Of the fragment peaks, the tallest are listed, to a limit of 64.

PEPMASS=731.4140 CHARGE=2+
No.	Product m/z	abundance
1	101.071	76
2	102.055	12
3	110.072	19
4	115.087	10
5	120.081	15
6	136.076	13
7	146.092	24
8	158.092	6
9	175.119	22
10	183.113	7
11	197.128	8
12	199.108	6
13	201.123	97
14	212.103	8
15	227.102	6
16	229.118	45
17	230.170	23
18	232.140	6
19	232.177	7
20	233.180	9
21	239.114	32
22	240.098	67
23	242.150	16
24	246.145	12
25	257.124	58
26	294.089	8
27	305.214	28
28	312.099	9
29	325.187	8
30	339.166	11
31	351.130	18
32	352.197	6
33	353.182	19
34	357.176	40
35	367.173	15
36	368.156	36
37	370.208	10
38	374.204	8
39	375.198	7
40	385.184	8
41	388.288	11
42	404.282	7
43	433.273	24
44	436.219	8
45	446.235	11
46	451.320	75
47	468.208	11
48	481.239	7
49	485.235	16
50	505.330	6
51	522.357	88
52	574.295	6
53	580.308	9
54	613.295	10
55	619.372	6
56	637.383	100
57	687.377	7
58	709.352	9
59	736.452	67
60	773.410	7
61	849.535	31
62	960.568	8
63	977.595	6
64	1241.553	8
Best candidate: DLQQQLVDAK(+304.21) - 0.99
Mods: a TMTpro tag on K10; Molecular formula: C57[13C]7H109N15[15N]2O21; Matched intensity: 60%; Bond coverage: 8 of 9; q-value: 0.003; Protein match: Alpha-taxilin (TXLNA, P40222); Position in protein: 331-340
Explained peaks:
m/z 451.320: y1
m/z 522.357: y2
m/z 637.383: y3
m/z 736.452: y4
m/z 849.535: y5
m/z 977.595: y6
m/z 229.118: b2
m/z 357.176: b3
m/z 485.235: b4
m/z 613.295: b5
m/z 505.330: y2-NH3
m/z 619.372: y3-H2O
m/z 960.568: y6-NH3
m/z 339.166: b3-H2O
m/z 468.208: b4-NH3
m/z 709.352: b6-NH3
m/z 201.123: a2
m/z 242.150: internal-LQ
m/z 257.124: internal-QQ
m/z 370.208: internal-LQQ
m/z 385.184: internal-QQQ
m/z 101.071: imm(Q)
m/z 305.214: intact tag

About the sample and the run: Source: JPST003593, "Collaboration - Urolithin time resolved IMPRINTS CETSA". Species: Homo sapiens. Recorded for this sample: strain: HEK293; material: cells; fraction: 2. The enzyme used for digestion was trypsin. Measured on Q Exactive (HCD).